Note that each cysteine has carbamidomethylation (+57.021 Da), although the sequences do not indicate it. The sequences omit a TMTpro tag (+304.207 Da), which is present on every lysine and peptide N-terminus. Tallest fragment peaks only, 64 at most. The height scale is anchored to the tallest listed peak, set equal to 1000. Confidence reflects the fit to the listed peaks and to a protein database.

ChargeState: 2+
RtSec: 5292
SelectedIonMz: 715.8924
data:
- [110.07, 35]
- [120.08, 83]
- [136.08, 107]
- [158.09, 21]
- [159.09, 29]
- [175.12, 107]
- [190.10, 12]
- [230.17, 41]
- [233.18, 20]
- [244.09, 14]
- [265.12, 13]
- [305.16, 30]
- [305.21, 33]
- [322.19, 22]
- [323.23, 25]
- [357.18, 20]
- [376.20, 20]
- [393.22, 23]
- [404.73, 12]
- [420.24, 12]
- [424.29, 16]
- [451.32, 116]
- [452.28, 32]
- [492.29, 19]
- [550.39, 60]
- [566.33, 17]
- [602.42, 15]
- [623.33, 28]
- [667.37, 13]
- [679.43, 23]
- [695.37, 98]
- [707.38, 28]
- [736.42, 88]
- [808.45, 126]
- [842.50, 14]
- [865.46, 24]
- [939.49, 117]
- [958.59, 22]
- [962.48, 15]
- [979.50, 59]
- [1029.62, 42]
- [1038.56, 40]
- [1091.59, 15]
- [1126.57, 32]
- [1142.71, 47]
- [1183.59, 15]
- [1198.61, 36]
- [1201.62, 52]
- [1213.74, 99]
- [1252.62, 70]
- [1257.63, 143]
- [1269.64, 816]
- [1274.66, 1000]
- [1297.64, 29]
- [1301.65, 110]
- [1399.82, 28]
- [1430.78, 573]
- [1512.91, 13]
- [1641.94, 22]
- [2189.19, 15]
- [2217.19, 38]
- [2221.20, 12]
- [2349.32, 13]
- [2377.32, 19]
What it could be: {"FNELMVAFR": "99%"}
Calculated mass: 1429.7712 Da
Precursor mass error: -0.7 ppm
From protein: NADPH-dependent 3-demethoxyubiquinone 3-hydroxylase, mitochondrial (Coq7, Q63619)
Residues: 97-105
Taxon: Rattus norvegicus
Observed mass: 1429.770 Da
Residues whose order the peaks leave open: none
Ion assignments:
- Imm-F, 120.08
- y1-NH3, 158.09
- y1, 175.12
- y2-NH3, 305.16
- cleaved tag, 305.21
- y2, 322.19
- internal-NEL, 357.18
- y3-NH3, 376.20
- y3, 393.22
- a1, 424.29
- b1, 452.28
- y4, 492.29
- b2, 566.33
- y5, 623.33
- a3, 667.37
- b3, 695.37
- prec-NH3++, 707.38
- y6, 736.42
- b4, 808.45
- y7, 865.46
- b5, 939.49
- y8-NH3, 962.48
- y8, 979.50
- b6, 1038.56
- b7-H2O, 1091.59
- prec, 1430.78

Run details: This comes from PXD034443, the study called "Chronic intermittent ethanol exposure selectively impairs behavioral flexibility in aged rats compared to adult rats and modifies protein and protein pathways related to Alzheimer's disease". Sample source (organism): Rattus norvegicus. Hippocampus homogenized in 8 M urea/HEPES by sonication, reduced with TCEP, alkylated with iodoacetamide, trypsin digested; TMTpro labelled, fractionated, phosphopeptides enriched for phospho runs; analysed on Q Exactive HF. Experimental condition: material: hippocampus; time: young adult (8 weeks old at start); tmt mix: ethanol gavage and water gavage rats; fraction: 16. Enzymatic digestion was performed using trypsin. These spectra were measured on Q Exactive HF.